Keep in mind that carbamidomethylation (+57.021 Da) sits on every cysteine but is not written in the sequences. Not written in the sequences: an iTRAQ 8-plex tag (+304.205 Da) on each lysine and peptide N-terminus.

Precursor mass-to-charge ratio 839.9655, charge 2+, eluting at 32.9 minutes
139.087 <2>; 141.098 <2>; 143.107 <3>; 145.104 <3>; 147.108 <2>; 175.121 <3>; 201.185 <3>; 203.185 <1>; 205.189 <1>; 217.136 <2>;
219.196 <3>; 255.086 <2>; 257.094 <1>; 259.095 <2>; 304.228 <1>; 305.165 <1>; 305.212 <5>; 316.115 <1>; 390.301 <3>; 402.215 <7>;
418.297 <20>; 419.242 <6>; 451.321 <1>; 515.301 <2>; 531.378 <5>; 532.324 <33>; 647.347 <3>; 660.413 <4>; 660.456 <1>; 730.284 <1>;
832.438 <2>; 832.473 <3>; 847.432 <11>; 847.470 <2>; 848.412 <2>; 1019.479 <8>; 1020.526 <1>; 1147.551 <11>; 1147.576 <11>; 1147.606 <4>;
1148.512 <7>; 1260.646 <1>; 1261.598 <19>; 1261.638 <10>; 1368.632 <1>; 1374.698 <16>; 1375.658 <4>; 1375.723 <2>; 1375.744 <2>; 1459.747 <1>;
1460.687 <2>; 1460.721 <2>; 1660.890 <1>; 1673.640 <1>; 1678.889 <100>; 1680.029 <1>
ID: IIEGDAEDLPFR, probability 99%
Molecular formula: C68[13C]7H119N18[15N]O24 | Theoretical neutral mass: 1677.8881 Da | Precursor error: +16.9 ppm | Matched intensity: 72% | Cleavages seen: 8 of 11 | Neutral mass: 1677.916 Da
Peaks accounted for:
- prec, 1678.889
- y4, 532.324
- b1, 418.297
- y11, 1261.598
- y7, 847.432
- b8, 1147.576
- y9, 1019.479
- y10, 1148.512
- y3-NH3, 402.215
- y3, 419.242
- cleaved tag, 305.212
- b2, 531.378
- b3, 660.413
- y5, 647.347
- y1, 175.121
- b5, 832.473
- a1, 390.301
- y4-NH3, 515.301
- b9, 1260.646
- y2-NH3, 305.165
- int(DAE), 316.115

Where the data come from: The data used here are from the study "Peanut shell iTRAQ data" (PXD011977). Sample from Arachis hypogaea. Recorded for this sample: run type: fraction series; material: shell; extract: high-pH reversed-phase peptide fraction; itraq channels: mixed treatment conditions. Cleaved with trypsin. What were the spectra measured on? TripleTOF 5600.